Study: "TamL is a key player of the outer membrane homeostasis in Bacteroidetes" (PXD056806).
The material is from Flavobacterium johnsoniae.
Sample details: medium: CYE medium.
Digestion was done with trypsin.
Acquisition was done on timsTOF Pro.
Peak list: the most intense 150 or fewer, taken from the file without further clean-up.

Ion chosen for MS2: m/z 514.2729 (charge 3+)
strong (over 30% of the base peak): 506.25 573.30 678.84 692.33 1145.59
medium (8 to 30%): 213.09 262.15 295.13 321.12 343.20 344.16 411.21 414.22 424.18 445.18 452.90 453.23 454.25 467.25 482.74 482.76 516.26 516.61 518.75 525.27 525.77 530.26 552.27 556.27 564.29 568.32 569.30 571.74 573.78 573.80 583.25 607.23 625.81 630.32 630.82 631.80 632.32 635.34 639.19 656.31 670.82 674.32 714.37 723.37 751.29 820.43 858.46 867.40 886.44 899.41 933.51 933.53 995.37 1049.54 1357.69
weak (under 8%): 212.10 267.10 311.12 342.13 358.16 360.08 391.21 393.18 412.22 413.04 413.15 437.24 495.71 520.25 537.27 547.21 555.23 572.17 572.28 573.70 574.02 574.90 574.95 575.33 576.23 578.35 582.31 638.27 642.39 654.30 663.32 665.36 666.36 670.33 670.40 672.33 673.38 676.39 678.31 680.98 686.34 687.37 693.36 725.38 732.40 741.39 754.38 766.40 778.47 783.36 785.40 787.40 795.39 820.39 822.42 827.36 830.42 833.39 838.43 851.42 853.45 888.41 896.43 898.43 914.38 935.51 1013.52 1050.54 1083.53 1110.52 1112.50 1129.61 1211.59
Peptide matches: {"AIPNPDLKWEETK": "very strong, 99%"}
PTMs: none | Matched intensity: 39% | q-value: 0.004 | Observed mass: 1539.797 Da | Residues the ladder does not order: A1-I2, P5-D6, E10-K13
Peak identities:
mz,ion
424.18,int. PNPD
445.18,int. WEE
452.90,y11+++
453.23,y11+++ iso1
467.25,y7++
506.25,y4
516.26,y8-NH3++
537.27,int. PNPDL
564.29,y9-H2O++
573.30,y9++
573.80,y9++ iso1
630.32,y10++
630.82,y10++ iso1
665.36,int. PNPDLK
670.33,y11-NH3++
674.32,y5-H2O
678.84,y11++
692.33,y5
820.43,y6
933.51,y7
1145.59,y9